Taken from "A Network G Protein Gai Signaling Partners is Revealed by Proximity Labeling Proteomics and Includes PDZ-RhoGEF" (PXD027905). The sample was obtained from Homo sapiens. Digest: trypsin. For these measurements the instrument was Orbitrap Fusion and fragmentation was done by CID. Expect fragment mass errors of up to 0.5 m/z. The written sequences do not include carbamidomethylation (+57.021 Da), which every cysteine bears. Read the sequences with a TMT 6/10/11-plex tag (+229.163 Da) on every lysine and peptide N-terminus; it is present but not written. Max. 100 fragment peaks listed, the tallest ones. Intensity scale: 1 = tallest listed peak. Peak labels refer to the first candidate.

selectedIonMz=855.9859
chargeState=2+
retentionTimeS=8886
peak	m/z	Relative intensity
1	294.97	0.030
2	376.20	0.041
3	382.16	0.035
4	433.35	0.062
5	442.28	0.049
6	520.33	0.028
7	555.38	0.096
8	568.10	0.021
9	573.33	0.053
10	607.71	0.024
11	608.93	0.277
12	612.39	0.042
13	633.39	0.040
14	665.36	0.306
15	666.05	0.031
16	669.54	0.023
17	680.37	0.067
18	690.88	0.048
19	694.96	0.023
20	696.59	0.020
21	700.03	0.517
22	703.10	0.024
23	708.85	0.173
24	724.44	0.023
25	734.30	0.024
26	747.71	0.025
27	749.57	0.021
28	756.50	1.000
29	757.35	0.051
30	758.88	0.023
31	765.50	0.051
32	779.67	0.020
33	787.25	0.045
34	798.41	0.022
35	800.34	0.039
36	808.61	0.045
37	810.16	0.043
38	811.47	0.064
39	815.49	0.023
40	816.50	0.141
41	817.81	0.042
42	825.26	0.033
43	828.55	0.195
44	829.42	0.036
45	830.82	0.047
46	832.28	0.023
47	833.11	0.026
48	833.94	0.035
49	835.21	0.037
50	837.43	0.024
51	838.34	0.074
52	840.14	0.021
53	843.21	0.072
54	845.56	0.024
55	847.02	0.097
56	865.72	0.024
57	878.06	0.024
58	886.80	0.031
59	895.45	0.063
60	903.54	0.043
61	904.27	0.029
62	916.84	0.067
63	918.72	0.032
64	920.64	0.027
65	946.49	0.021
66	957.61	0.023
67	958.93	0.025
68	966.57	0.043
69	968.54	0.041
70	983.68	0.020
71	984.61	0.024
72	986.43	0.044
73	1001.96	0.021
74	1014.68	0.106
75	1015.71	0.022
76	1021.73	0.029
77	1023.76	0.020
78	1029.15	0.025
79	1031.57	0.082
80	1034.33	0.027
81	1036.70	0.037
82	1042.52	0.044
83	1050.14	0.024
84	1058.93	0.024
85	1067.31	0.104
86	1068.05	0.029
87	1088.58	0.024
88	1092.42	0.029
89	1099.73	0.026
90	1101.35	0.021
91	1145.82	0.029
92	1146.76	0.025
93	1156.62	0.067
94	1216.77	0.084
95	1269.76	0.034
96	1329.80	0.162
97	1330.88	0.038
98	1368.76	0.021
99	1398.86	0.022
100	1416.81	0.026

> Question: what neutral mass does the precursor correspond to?
That works out to 1709.957 Da: (m/z − 1.00728) × 2.

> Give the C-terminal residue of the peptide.
Tyrosine, symbol Y.

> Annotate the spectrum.
| m/z | ion |
|---|---|
| 1329.80 | b_12 |
| 816.50 | b_6 |
| 1014.68 | b_8-NH3 |
| 847.02 | p-H2O^2+ |
| 555.38 | b_3 |
| 1216.77 | b_11 |
| 1031.57 | b_8 |
| 1156.62 | y_12 |
| 680.37 | y_7 |
| 895.45 | y_9 |
| 442.28 | b_2 |
| 1042.52 | y_10 |
| 903.54 | b_7 |
| 612.39 | b_4 |
| 1330.88 | b_12 13C |
| 382.16 | y_3 |
| 1416.81 | b_13 |
| 1088.58 | b_9 |
| 669.54 | b_5 |
| 1398.86 | b_13-H2O |
| 1015.71 | b_8-NH3 13C |
| 1368.76 | y_14 |

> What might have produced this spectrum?
IVLGGFSQGGALSLY
Probability: 99%